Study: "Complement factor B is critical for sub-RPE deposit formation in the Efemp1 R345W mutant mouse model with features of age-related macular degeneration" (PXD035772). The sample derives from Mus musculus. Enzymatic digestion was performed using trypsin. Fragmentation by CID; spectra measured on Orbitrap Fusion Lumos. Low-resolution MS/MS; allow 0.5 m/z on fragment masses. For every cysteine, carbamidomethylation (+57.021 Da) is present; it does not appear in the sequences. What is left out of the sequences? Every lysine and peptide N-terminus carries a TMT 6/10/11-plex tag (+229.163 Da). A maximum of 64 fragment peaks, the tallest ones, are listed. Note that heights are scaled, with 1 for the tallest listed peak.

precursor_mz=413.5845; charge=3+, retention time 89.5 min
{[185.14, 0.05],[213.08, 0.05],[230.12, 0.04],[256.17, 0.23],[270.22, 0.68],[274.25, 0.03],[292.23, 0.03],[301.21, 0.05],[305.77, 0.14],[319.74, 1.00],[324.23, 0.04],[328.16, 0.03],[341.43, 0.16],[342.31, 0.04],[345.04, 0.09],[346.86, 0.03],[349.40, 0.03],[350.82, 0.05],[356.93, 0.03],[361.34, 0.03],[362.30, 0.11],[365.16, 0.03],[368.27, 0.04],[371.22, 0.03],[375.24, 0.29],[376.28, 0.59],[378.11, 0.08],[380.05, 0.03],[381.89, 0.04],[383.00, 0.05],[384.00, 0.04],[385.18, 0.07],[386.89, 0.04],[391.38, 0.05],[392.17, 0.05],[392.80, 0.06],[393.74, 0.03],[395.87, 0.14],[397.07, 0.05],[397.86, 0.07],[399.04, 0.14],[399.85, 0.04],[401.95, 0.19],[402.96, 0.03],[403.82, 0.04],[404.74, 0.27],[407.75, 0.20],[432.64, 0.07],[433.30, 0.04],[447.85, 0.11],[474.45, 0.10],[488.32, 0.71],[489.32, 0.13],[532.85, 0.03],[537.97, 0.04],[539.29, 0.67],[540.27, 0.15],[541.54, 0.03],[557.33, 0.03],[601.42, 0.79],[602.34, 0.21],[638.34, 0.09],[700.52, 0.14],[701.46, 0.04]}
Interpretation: N(+0.98)GHVLLTVR, secure, 99%
Mods: deamidation on N1; Monoisotopic mass: 1237.7346 Da; Precursor error: -2.3 ppm; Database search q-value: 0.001; Protein match: Membrane-associated guanylate kinase, WW and PDZ domain-containing protein 3 (Magi3, Q9EQJ9); Taxon: Mus musculus; Measured neutral mass: 1237.732 Da; Stretches of unproven order: G2-H3
Assignments: 256.17 [y2-H2O]; 270.22 [b3^2+]; 274.25 [y2]; 301.21 [y5^2+]; 319.74 [b4^2+]; 350.82 [y6^2+]; 375.24 [y3]; 376.28 [b5^2+]; 385.18 [b2-NH3]; 407.75 [parent-H2O^3+]; 447.85 [y8^2+]; 474.45 [b7-H2O^2+]; 488.32 [y4]; 489.32 [y4 M+1]; 532.85 [b8^2+]; 539.29 [b3]; 540.27 [b3 M+1]; 601.42 [y5]; 602.34 [y5 M+1]; 638.34 [b4]; 700.52 [y6]; 701.46 [y6 M+1]